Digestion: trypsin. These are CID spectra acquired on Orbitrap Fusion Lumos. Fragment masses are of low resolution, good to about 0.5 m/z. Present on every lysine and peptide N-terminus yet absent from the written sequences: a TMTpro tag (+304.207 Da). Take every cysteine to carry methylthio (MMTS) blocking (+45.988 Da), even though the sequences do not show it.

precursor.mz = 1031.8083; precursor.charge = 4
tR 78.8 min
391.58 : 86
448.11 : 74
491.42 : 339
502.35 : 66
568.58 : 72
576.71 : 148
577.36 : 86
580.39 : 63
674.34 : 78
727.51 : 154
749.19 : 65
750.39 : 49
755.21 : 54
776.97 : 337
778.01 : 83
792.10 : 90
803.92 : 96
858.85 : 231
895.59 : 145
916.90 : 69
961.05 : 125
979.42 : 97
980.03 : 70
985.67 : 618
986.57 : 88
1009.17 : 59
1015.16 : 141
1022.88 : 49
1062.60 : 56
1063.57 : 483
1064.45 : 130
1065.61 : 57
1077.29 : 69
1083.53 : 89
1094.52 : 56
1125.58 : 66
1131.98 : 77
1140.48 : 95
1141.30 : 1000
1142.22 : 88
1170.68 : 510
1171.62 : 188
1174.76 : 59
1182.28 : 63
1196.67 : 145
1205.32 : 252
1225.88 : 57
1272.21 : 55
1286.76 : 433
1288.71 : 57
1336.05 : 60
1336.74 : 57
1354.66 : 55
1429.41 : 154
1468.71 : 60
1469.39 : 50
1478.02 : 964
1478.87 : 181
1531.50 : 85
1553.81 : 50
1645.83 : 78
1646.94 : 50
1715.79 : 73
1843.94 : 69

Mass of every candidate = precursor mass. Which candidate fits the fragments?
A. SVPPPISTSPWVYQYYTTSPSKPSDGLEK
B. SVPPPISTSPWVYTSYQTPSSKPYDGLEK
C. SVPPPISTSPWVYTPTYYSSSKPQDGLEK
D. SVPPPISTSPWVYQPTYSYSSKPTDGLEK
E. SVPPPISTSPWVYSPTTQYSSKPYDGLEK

SVPPPISTSPWVYQPTYSYSSKPTDGLEK, labeled D. Compare the matched b and y ions: 17 for A, 16 for B, 15 for C, 21 for D and 17 for E.

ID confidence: 99%
Ions assigned: y15^2 1141.30 | y20^2 1478.02 | y20^3 985.67 | b9 1170.68 | y7 1063.57 | y17^2 1286.76 | b2 491.42 | b12^2 776.97 | y16^2 1205.32 | b9 13C 1171.62 | b11^2 727.51 | y19^2 1429.41 | b6 895.59 | y7 13C 1064.45 | y16^3 803.92 | y9^2 792.10 | b8 or y14-H2O^2 1083.53 | b22^2 1531.50 | b13 1715.79 | y23^3 1077.29 | b14 1843.94 | y2 580.39